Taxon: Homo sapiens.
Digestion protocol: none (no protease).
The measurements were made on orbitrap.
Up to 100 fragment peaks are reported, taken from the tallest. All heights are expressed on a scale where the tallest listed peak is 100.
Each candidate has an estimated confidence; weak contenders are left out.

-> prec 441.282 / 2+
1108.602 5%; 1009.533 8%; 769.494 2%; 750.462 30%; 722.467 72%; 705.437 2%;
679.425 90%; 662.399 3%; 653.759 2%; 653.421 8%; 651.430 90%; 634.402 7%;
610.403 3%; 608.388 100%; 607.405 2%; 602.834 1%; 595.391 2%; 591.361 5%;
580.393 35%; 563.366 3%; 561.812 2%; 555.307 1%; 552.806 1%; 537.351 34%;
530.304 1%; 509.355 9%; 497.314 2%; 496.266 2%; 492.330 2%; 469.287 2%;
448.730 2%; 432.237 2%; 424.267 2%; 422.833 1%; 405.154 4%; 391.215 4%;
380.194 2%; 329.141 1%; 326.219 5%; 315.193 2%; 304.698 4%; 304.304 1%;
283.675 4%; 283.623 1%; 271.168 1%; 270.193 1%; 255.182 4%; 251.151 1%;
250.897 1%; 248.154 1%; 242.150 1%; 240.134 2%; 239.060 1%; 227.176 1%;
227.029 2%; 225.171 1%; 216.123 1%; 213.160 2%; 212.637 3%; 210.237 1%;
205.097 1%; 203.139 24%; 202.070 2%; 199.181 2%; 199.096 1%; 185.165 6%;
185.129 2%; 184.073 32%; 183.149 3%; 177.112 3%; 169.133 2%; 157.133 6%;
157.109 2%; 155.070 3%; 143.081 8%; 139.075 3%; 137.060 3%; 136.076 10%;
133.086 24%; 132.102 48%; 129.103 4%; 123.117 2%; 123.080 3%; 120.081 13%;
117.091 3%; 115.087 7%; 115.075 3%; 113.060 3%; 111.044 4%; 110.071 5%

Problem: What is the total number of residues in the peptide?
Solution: The peptide is 9 residues long.

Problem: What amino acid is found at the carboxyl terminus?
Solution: The residue is leucine or isoleucine (L/I).

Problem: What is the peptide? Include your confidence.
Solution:
* RLGPLAAAL (prob. 0.99)

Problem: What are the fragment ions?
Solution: 132.102 = y1 | 203.139 = y2 | 270.193 = b2 | 424.267 = b4 | 212.637 = b4 2+ | 537.351 = b5 | 608.388 = b6 | 304.698 = b6 2+ | 679.425 = b7 | 750.462 = b8 | 185.129 = y2-H2O | 591.361 = b6-NH3 | 662.399 = b7-NH3 | 509.355 = a5 | 580.393 = a6 | 651.430 = a7 | 722.467 = a8 | 115.087 = internal AA-CO | 143.081 = internal AA

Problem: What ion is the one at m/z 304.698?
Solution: The peak at m/z 304.698 is assigned to b6 2+, which represents the first 6 residues (RLGPLA), charge 2+.